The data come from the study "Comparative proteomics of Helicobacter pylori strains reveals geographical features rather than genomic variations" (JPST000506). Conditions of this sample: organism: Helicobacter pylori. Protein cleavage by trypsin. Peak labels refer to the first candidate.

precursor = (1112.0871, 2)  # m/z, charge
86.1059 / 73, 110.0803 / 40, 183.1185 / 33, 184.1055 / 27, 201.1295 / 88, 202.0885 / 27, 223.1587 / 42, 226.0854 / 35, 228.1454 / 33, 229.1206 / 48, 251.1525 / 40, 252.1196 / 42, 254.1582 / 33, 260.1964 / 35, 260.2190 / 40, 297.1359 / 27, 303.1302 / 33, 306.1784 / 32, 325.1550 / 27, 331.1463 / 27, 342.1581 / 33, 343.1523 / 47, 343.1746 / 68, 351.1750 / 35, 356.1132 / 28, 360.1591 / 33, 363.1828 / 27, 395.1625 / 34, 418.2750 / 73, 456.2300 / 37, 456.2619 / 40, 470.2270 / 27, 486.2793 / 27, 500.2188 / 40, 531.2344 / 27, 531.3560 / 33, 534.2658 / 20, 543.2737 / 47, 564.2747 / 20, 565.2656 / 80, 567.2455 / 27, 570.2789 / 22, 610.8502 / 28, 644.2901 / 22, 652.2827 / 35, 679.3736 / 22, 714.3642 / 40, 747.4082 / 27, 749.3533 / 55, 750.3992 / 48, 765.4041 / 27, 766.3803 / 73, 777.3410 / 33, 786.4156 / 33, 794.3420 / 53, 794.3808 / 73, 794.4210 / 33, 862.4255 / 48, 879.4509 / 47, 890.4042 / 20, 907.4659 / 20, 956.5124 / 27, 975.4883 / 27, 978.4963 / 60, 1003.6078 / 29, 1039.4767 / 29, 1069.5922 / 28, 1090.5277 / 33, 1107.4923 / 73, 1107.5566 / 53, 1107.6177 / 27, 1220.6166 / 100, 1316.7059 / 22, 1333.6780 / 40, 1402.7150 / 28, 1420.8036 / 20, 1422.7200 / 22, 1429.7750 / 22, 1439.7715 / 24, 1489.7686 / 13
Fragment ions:
260.1964: y2
418.2750: y4
531.3560: y5
1003.6078: y10
1316.7059: y13
1429.7750: y14
229.1206: b2
343.1523: b3
456.2300: b4
543.2737: b5
794.3808: b7
907.4659: b8
978.4963: b9
1107.5566: b10
1220.6166: b11
1333.6780: b12
786.4156: y8-NH3
325.1550: b3-H2O
777.3410: b7-NH3
890.4042: b8-NH3
1090.5277: b10-NH3
1402.7150: b13-H2O
1489.7686: b14-H2O
201.1295: a2
766.3803: a7
Proposed sequence: DLNLSNHIAEILSSNAISALK [firm, 99%]
Mods: none | Formula: C96H163N27O33 | Mass error: -13.9 ppm | Share of listed intensity explained: 36% | Cleavages seen: 13 of 20 | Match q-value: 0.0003 | Measured neutral mass: 2222.160 Da | Stretches of unproven order: D1-L2, N6-H7, S13-A16, S18-A19, L20-K21